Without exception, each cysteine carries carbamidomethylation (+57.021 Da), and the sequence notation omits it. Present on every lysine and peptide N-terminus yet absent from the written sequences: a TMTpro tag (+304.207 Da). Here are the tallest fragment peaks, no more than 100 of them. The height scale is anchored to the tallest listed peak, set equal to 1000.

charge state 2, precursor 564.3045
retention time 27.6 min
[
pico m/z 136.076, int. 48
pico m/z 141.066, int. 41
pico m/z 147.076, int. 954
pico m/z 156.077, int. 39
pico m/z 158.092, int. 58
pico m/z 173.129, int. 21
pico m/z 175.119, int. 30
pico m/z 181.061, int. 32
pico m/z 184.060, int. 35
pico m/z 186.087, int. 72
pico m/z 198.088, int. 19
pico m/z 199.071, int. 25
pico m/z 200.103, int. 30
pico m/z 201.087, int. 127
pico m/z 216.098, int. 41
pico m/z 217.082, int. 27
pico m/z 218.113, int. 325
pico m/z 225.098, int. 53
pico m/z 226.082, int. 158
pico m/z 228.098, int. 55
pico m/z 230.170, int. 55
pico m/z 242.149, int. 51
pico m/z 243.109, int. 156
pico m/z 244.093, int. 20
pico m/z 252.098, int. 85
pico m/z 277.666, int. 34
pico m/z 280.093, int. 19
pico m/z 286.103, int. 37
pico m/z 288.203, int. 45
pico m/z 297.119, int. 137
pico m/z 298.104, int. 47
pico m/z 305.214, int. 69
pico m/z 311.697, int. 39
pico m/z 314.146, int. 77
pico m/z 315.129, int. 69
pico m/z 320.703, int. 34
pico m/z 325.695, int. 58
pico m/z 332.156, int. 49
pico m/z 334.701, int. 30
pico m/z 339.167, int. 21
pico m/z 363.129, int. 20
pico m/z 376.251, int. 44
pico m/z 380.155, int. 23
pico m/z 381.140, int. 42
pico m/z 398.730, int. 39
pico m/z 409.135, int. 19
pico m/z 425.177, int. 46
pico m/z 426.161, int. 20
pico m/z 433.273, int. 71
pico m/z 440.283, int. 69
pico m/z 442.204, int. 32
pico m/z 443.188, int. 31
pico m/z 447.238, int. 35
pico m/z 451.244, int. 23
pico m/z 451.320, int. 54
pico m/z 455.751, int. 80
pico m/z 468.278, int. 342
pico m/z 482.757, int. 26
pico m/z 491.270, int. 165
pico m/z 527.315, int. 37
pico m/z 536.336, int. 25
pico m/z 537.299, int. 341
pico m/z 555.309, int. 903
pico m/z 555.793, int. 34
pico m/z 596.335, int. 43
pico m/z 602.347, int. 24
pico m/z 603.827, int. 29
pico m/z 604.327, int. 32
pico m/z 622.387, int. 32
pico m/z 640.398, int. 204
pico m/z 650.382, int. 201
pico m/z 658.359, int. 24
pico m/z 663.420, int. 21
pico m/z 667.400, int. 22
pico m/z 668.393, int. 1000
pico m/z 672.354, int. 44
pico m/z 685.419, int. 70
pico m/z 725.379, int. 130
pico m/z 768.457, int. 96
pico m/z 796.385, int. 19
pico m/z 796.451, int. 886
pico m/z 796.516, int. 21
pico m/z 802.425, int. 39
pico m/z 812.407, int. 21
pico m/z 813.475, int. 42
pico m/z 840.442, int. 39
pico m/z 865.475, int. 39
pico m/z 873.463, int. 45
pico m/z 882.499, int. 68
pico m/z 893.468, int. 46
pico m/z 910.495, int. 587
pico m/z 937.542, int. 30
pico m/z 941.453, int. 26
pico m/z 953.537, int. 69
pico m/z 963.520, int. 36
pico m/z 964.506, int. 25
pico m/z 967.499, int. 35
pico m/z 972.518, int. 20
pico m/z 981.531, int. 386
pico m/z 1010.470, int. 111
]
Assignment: YSIQNAQ 99%
Mods: only the fixed ones
Chemical formula: C43[13C]7H79N11[15N]2O16
Theoretical neutral mass: 1126.5943 Da
Explained intensity: 72%
Bonds covered: 6 of 6
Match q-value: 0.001
Neutral mass: 1126.594 Da
Cleavage: one end was not made by the enzyme
Order taken from the database: none
Marked peaks: b3 = 668.393; y1 = 147.076; b2 = 555.309; b4 = 796.451; b5 = 910.495; b6 = 981.531; b1 = 468.278; b2-18 = 537.299; y2 = 218.113; a3 = 640.398; b3-18 = 650.382; int(QN) = 243.109; y2-17 = 201.087; a4 = 768.457; y3-18 = 314.146; int(NA) = 186.087; whole tag = 305.214; a6 = 953.537; y3-17 = 315.129; a1 = 440.283; a5 = 882.499; int(NA-28) = 158.092; int(IQ) = 242.149; y3 = 332.156; immonium Y = 136.076; b5-17 = 893.468; a2 = 527.315; b6-18 = 963.520; precursor-17^2 = 555.793; y4-18 = 442.204; y4-17 = 443.188; y2-18 = 200.103; b6-17 = 964.506

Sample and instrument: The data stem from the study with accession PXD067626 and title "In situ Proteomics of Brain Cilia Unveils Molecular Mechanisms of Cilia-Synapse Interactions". The sample was prepared from Mus musculus. Digestion of the proteins employed trypsin. Which fragmentation method? HCD.